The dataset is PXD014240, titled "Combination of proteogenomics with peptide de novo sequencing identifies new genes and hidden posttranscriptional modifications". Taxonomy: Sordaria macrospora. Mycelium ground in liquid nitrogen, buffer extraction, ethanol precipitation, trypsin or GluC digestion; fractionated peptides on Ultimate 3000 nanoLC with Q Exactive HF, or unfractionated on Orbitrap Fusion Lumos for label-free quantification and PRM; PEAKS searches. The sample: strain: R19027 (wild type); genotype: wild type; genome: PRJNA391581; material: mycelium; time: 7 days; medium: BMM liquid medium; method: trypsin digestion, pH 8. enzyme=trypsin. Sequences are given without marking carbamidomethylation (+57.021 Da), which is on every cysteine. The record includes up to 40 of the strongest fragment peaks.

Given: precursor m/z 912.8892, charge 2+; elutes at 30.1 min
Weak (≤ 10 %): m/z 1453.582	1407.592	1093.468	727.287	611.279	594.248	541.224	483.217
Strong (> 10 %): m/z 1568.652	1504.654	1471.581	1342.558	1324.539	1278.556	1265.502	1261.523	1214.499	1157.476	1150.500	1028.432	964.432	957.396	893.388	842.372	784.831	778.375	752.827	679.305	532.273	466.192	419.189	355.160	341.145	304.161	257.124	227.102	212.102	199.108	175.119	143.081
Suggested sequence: AANPEQGEADYM[Oxidation]LDER (99%)
Formula: C74H113N21O31S
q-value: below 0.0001
Source protein: Golgi SNAP receptor complex member 1 (SMACR_04363, A0A8S9A498)
Measured neutral mass: 1823.764 Da
Peak assignments: 175.119 is y1, 304.161 is y2, 419.189 is y3, 532.273 is y4, 679.305 is y5, 842.372 is y6, 957.396 is y7, 1028.432 is y8, 1157.476 is y9, 1214.499 is y10, 1342.558 is y11, 1568.652 is y13, 784.831 is y13²⁺, 143.081 is b2, 257.124 is b3, 483.217 is b5, 611.279 is b6, 778.375 is y6-CH4SO, 964.432 is y8-CH4SO, 1150.500 is y10-CH4SO, 1278.556 is y11-CH4SO, 1324.539 is y11-H2O, 1407.592 is y12-CH4SO, 1453.582 is y12-H2O, 1504.654 is y13-CH4SO, 752.827 is y13-CH4SO²⁺, 466.192 is b5-NH3, 594.248 is b6-NH3, 199.108 is int(PE-CO), 212.102 is int(NP), 227.102 is int(PE), 341.145 is int(NPE), 355.160 is int(PEQ), 541.224 is int(PEQGE)